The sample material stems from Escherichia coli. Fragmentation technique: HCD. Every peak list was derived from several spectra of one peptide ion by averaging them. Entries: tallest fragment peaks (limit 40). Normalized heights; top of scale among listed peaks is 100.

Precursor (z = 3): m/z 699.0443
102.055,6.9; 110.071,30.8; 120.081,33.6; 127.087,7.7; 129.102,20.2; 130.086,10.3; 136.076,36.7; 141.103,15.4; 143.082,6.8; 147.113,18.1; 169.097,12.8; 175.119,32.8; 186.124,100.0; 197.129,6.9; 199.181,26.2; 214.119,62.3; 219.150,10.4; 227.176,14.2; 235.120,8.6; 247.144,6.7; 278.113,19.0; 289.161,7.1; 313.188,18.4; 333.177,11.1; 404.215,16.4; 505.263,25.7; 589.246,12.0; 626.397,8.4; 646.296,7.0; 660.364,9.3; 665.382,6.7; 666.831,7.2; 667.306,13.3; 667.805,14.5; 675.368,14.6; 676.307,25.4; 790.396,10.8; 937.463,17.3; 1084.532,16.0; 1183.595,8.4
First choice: SLKKGNANVVFFDGITAGEK [0.90]
Mods: none | Molecular formula: C94H151N25O29 | Backbone bonds with an ion: 9 of 19
Matched peaks: [(102.055, "Imm-E"), (120.081, "Imm-F"), (129.102, "y1-H2O"), (130.086, "y1-NH3"), (147.113, "y1"), (313.188, "int(NVV)"), (333.177, "y3"), (404.215, "y4"), (505.263, "y5"), (675.368, "y7"), (790.396, "y8"), (937.463, "y9"), (1084.532, "y10"), (1183.595, "y11")]